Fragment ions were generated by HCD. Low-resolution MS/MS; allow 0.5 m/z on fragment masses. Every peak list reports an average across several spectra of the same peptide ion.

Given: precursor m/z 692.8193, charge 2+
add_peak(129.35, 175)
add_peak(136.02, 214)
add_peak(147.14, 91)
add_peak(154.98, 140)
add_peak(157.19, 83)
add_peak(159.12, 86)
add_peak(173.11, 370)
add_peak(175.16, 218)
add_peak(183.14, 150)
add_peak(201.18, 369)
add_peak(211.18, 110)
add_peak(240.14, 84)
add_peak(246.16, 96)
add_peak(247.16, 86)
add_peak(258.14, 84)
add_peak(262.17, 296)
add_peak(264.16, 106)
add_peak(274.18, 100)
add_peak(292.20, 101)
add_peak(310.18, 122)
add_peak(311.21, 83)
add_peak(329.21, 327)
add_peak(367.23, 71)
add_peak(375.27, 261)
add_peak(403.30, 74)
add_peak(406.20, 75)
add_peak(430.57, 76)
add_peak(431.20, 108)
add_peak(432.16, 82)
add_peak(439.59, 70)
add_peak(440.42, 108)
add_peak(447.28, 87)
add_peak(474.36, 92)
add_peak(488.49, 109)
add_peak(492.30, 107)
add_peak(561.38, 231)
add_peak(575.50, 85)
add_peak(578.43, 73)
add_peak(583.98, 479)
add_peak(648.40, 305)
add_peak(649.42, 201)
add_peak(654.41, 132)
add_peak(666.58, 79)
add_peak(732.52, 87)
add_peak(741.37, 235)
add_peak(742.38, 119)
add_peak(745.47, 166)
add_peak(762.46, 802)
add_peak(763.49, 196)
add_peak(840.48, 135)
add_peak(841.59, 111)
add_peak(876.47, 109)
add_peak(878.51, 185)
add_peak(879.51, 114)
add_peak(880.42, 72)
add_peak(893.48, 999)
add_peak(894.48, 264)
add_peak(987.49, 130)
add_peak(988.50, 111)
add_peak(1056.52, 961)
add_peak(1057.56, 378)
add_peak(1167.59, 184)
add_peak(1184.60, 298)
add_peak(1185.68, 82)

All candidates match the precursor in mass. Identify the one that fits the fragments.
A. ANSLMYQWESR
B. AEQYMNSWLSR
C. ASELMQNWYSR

The answer is B, AEQYMNSWLSR. Matched b and y ions stand at 2 for A, 13 for B and 4 for C.

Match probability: 99%
Assigned peaks:
Y immonium: 136.02
y1-H2O+: 157.19
W immonium: 159.12
a2+: 173.11
y1+: 175.16
b2-H2O+: 183.14
b2+: 201.18
y2+: 262.17
b3+: 329.21
y3+: 375.27
y7++: 447.28
b4+: 492.30
y4+: 561.38
y9-H2O++: 583.98
y5+: 648.40
y6+: 762.46
y6+ M+1: 763.49
y7-NH3+: 876.47
y7+: 893.48
y7+ M+1: 894.48
y8+: 1056.52
y8+ M+1: 1057.56
y9-NH3+: 1167.59
y9+: 1184.60
y9+ M+1: 1185.68